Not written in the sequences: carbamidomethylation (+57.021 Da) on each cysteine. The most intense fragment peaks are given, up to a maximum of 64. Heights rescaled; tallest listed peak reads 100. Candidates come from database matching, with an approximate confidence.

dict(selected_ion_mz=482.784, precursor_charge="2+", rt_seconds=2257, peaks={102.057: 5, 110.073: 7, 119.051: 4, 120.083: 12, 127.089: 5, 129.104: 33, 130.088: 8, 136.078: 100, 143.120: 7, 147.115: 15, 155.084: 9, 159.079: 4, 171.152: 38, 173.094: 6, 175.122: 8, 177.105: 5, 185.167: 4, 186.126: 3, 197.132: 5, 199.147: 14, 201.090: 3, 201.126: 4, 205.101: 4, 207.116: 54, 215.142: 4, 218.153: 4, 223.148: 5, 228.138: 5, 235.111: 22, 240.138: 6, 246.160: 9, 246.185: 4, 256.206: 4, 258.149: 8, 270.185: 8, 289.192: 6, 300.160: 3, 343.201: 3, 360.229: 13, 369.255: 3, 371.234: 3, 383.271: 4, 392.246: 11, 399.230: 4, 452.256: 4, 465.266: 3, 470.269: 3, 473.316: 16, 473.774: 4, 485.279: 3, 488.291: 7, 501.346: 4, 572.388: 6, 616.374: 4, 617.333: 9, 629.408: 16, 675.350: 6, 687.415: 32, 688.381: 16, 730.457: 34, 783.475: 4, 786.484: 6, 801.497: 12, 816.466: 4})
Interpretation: YATGVINVK [0.99]
Modified residues: none; Monoisotopic mass: 963.5389 Da; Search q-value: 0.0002; Stretches of unproven order: none
Peaks accounted for: 136.078: Y immonium; 207.116: a2; 730.457: y7; 129.104: y1-18; 235.111: b2; 629.408: y6; 473.316: y4; 147.115: y1; 360.229: y3; 801.497: y8; 392.246: y8-18^2; 155.084: internal-AT-18; 130.088: y1-17; 270.185: internal-GVI; 258.149: internal-TGV; 240.138: internal-TGV-18; 572.388: y5; 173.094: internal-AT; 228.138: internal-IN; 246.185: y2; 159.079: internal-TG; 473.774: precursor-18^2; 343.201: y3-17; 371.234: internal-TGVI

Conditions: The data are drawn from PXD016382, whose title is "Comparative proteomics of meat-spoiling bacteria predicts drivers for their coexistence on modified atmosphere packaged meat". Conditions of this sample: material: bacterial cells; medium: meat simulation medium; time: exponential growth phase. The proteins had been digested by trypsin. MS instrument: Q Exactive HF-X | fragmentation: HCD.